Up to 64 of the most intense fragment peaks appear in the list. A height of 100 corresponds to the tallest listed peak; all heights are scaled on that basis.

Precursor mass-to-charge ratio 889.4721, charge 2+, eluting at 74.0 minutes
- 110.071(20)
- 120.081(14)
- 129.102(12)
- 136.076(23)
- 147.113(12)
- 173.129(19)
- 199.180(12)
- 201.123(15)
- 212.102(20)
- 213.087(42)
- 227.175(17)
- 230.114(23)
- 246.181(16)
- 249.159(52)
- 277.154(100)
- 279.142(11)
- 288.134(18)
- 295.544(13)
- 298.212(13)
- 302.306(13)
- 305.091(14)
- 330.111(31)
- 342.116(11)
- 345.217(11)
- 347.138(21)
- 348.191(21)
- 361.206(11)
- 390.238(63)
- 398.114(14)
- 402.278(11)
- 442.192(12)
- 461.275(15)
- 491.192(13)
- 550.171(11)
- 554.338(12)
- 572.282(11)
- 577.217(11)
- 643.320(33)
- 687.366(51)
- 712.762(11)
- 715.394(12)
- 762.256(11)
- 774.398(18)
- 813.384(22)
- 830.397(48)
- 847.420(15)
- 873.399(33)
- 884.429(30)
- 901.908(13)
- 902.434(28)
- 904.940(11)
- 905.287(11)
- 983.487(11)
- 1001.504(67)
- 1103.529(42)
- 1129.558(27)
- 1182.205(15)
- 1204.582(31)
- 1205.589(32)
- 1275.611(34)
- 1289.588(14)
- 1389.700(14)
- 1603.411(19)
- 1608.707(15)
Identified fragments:
| m/z | ion |
|---|---|
| 147.11 | y1 |
| 246.18 | y2 |
| 361.21 | y3 |
| 687.37 | y7 |
| 774.40 | y8 |
| 1103.53 | y12 |
| 1204.58 | y13 |
| 1275.61 | y14 |
| 277.15 | b2 |
| 390.24 | b3 |
| 129.10 | y1-H2O |
| 249.16 | a2 |
| 212.10 | internal ATG-H2O |
| 230.11 | internal ATG |
| 298.21 | internal LLA |
| 442.19 | internal PSAAD |
| 136.08 | Y immonium |
| 1205.59 | y13 isotope |
Putative peptide: YLLLATGGNTSPSAADVK - almost certain
PTMs: none
Theoretical neutral mass: 1776.9258 Da
Bonds covered: 10 of 17
From protein: 60s acidic ribosomal protein p2 (A0A0F7SIB2)
Location: 7-24
Species: Phaffia rhodozyma
Termini: one end was not made by the enzyme
Order not fixed by the main ion series: Y1-L2, G7-T10, P12-A15

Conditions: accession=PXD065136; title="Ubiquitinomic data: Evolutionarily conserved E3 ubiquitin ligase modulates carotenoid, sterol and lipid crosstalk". Material from Phaffia rhodozyma was analysed. Sample conditions: strain: CBS 6938; genotype: wild type; material: cells; time: 12 h culture; extract: K-ε-GG ubiquitin remnant peptide enrichment. The protein sample was treated with trypsin for digestion. Instrument = Q Exactive HF-X; fragmentation = HCD.